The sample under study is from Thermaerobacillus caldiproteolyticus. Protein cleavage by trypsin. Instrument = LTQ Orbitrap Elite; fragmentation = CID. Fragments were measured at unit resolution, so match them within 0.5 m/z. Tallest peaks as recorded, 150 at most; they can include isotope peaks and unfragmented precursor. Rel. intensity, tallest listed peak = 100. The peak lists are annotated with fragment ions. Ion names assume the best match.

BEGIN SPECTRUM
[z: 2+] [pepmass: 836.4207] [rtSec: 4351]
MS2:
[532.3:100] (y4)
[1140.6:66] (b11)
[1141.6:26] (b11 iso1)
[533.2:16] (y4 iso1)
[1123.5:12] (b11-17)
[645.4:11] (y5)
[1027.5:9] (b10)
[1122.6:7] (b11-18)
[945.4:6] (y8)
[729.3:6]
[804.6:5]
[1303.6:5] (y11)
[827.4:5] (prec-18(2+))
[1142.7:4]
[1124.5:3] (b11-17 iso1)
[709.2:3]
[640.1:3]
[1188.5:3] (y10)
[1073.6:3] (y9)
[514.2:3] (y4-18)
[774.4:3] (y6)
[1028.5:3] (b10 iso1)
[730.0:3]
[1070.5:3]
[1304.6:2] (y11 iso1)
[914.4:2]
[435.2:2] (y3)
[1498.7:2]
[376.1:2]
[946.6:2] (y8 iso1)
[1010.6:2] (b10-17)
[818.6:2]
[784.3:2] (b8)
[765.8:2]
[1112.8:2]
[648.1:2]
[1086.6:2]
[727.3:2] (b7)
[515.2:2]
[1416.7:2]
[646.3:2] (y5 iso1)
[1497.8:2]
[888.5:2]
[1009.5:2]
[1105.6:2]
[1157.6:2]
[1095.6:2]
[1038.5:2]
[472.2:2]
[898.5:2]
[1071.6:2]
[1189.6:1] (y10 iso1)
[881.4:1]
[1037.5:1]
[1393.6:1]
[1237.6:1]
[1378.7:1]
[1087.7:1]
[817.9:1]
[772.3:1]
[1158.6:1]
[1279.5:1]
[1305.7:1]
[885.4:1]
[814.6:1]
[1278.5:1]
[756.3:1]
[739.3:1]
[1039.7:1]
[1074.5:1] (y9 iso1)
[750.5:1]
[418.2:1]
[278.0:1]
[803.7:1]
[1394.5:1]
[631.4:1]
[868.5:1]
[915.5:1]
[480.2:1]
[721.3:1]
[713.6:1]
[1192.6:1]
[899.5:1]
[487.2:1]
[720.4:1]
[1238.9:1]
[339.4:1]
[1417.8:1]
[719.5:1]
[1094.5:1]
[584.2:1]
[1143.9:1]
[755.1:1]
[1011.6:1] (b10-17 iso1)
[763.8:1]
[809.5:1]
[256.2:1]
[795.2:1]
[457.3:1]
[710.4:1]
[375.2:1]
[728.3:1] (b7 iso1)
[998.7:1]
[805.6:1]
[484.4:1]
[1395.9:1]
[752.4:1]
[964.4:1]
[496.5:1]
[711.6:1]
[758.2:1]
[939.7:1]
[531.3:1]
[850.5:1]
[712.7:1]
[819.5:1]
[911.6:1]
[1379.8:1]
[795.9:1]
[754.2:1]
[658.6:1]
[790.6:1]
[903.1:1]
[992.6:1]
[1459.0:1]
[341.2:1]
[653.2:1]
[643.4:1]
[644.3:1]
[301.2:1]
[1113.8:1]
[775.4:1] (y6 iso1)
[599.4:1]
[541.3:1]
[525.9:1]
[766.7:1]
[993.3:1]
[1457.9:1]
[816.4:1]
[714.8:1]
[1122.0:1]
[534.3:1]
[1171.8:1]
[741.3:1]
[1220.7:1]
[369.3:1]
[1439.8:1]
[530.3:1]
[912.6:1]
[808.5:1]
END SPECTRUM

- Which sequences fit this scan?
  1. AAIIDDQGNELPPYR 0.99

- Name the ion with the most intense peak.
  The m/z 532.3 peak is y4, meaning the last 4 residues (PPYR), charge 1+.